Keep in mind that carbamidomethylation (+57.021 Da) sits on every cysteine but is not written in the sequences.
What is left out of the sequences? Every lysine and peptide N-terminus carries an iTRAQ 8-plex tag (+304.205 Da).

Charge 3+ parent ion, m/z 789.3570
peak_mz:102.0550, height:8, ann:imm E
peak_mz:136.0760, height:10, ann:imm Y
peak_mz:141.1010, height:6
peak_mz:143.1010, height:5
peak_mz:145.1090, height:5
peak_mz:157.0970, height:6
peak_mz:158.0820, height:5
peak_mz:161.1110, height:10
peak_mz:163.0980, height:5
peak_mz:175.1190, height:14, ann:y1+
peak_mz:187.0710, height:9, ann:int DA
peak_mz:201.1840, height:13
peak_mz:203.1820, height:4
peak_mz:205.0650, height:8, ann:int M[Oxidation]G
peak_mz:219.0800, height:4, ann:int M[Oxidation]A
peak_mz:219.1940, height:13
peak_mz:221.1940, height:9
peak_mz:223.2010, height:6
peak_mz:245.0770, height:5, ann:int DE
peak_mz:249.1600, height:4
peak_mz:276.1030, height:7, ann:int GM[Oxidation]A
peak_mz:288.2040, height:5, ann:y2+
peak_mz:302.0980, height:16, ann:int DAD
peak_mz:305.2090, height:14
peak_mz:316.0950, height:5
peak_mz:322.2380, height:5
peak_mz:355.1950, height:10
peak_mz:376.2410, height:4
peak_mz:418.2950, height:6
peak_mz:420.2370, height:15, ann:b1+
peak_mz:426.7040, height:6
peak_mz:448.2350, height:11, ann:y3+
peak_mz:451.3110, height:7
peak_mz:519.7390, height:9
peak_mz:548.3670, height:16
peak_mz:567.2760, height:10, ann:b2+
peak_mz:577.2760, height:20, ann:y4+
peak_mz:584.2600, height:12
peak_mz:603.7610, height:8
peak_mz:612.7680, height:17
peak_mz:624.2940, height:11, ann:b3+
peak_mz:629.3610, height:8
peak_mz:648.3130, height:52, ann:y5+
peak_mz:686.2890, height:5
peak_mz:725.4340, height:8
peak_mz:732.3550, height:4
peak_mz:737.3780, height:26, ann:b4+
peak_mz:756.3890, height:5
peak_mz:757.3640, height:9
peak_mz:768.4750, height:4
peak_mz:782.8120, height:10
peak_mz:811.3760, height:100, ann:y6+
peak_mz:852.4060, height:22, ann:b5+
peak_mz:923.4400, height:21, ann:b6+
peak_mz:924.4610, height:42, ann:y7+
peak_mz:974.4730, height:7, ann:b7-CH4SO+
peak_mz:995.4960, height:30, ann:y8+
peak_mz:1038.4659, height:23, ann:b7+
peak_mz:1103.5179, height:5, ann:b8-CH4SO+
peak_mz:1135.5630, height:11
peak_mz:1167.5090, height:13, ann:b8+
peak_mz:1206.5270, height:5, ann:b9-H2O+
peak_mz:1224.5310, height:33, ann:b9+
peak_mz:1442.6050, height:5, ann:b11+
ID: DM[Oxidation]GIDADEGM[Oxidation]ALYAECLR
Est. probability: 0.99
Other candidates: none in contention
PTMs: oxidation on M2 and oxidation on M10; Elemental formula: C90[13C]7H156N25[15N]O36S3; Backbone bonds with an ion: 17 of 17; Source protein: NAD(P)(+) transhydrogenase (Si-specific) (PHATRDRAFT_45428, B7FXN2); Position in protein: 559-576; Organism: Phaeodactylum tricornutum; Precursor neutral mass: 2365.049 Da

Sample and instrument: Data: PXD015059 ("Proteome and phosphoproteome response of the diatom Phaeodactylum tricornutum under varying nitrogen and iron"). The sample material stems from Phaeodactylum tricornutum. The sample: material: cells. Peptides were produced with trypsin as the protease. Instrument = LTQ Orbitrap Velos.